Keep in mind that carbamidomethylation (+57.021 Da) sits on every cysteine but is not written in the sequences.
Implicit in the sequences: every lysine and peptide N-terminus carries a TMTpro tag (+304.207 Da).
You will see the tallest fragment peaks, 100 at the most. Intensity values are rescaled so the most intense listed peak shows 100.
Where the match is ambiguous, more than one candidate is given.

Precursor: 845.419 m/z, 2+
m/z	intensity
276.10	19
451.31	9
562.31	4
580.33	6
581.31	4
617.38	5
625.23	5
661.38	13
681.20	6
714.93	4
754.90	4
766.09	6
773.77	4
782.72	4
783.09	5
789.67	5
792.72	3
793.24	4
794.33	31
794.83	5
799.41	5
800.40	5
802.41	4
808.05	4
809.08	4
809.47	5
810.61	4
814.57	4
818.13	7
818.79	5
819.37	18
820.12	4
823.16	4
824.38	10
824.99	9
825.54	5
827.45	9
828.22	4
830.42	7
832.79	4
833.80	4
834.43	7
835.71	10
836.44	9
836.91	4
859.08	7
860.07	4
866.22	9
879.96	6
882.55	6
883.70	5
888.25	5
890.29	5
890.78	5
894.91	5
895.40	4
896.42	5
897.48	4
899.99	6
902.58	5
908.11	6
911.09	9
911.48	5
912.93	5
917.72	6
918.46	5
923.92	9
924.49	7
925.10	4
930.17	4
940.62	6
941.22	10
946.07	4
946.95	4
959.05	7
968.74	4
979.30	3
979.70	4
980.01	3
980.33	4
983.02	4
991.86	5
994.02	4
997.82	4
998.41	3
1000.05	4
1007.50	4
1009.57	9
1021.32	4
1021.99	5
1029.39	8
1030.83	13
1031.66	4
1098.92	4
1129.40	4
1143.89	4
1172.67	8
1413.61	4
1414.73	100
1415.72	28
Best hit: SVAVYGQYGGQPC
Certainty: confident, 99%
Monoisotopic mass: 1688.8153 Da | Intensity explained: 31% | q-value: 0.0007 | Termini: one end was not made by the enzyme | Stretches of unproven order: S1-A3, G6-Q7, G9-Q11, P12-C13
Peak labels: y2 (276.10), b3 (562.31), b4 (661.38), y6 (681.20), b5 (824.38), precursor-H2O++ (836.44), y8 (866.22), b7 (1009.57), y9 (1029.39), b8 (1172.67), b11 (1414.73), b11 isotope (1415.72)

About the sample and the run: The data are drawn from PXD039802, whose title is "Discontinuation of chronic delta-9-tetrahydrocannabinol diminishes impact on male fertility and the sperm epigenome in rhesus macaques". The sample originates from Macaca mulatta. Enzymatic digestion was performed using trypsin. The experiment used Orbitrap Fusion as its mass spectrometer. MS2 resolution: low (0.5 m/z tolerance).